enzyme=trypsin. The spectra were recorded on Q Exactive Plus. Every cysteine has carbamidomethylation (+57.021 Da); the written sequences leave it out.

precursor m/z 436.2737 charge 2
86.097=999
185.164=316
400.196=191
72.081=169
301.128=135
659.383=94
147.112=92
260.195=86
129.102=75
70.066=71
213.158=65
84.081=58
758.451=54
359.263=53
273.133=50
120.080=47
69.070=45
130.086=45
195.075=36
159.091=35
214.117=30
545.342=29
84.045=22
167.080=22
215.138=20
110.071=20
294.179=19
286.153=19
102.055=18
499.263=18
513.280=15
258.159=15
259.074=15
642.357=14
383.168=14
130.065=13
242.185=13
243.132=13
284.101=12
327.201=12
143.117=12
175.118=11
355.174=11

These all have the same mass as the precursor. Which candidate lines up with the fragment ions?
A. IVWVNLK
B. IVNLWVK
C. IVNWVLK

C: IVNWVLK. Totals of matched b and y ions: 5 for A, 6 for B and 9 for C.

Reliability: 99%
Marked peaks: 72.081 imm. V; 84.081 imm. K-NH3; 86.097 imm. L/I; 129.102 y1-H2O; 130.086 y1-NH3; 147.112 y1; 159.091 imm. W; 185.164 a2; 213.158 b2; 214.117 int(VN); 242.185 y2-H2O; 258.159 int(WV-CO); 260.195 y2; 273.133 int(NW-CO); 286.153 int(WV); 301.128 int(NW); 327.201 b3; 359.263 y3; 400.196 int(VNW); 499.263 int(VNWV); 513.280 b4; 545.342 y4; 642.357 y5-NH3; 659.383 y5; 758.451 y6